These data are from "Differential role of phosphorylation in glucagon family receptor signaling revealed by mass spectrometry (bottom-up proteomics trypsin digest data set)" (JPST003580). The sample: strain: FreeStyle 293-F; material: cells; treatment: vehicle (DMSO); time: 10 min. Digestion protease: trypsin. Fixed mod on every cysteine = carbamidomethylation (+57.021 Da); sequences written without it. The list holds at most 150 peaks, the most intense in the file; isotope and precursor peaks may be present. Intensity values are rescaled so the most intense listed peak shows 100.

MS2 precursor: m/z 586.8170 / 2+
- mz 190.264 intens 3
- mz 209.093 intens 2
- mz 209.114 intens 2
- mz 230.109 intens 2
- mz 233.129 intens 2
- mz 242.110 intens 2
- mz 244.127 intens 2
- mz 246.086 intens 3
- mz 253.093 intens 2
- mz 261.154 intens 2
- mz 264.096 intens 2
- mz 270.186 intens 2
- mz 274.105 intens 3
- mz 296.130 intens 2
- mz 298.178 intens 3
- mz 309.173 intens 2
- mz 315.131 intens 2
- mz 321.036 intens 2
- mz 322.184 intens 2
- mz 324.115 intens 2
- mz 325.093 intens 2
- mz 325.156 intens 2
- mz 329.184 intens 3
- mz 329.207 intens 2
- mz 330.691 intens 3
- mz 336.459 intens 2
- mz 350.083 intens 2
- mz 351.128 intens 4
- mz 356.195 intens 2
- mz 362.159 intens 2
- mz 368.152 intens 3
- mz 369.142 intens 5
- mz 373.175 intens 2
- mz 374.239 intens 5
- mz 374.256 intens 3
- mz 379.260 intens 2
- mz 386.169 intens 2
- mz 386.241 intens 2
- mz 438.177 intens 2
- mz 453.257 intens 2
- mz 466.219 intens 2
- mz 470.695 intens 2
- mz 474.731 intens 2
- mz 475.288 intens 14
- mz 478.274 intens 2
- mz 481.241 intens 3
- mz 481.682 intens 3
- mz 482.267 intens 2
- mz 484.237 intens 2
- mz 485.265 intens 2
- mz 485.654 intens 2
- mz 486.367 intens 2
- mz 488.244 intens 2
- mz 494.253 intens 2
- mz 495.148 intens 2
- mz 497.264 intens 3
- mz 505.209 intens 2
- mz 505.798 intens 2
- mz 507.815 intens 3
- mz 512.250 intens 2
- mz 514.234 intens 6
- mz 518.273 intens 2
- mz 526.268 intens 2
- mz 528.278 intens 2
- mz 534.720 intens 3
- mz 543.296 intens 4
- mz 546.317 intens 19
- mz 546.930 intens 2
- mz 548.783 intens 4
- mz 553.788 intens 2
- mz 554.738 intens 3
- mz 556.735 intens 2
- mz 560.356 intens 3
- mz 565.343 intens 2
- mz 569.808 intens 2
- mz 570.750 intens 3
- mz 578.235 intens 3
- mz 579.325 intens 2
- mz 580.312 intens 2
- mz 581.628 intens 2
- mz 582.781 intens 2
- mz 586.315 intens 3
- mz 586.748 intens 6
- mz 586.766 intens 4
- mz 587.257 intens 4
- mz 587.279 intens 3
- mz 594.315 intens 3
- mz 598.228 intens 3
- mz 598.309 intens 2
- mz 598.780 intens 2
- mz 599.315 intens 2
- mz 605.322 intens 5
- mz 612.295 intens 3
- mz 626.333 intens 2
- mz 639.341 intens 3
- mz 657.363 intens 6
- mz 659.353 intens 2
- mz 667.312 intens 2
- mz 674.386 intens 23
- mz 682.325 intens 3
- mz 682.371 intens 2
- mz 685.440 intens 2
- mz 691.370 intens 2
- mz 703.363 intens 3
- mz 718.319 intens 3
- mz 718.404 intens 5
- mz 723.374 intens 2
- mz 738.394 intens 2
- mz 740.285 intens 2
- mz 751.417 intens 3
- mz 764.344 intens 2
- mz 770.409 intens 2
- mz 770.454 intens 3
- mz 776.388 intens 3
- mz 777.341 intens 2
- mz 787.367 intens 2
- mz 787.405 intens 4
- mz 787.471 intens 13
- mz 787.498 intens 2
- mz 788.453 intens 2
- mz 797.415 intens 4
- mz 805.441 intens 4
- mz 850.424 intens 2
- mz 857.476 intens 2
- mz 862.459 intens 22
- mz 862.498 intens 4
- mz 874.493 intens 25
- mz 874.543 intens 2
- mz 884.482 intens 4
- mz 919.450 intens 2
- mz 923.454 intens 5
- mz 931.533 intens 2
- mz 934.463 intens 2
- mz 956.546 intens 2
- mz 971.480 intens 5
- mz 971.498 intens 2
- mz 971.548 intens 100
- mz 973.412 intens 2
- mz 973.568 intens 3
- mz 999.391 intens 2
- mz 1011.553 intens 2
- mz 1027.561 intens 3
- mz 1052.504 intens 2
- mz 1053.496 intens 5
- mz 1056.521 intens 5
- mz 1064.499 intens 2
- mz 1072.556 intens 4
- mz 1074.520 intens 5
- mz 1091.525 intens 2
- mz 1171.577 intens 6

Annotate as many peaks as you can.
261.154 -> y(2)+, 374.239 -> y(3)+, 475.288 -> y(4)+, 546.317 -> y(5)+, 674.386 -> y(6)+, 787.471 -> y(7)+, 874.493 -> y(8)+, 971.548 -> y(9)+, 543.296 -> y(10)++, 386.169 -> b(4)+, 244.127 -> y(2)-NH3+, 657.363 -> y(6)-NH3+, 329.184 -> y(6)-NH3++, 770.454 -> y(7)-NH3+, 857.476 -> y(8)-NH3+, 368.152 -> b(4)-H2O+, 369.142 -> b(4)-NH3+, 481.241 -> b(5)-H2O+, 298.178 -> internal PSI

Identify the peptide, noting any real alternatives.
SNPSIQATLNK - 0.99

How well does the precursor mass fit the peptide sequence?
The deviation from the calculated m/z of 586.8171 is -0.2 ppm.

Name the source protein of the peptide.
CREB-regulated transcription coactivator 3 (CRTC3, Q6UUV7), residues 329 to 339.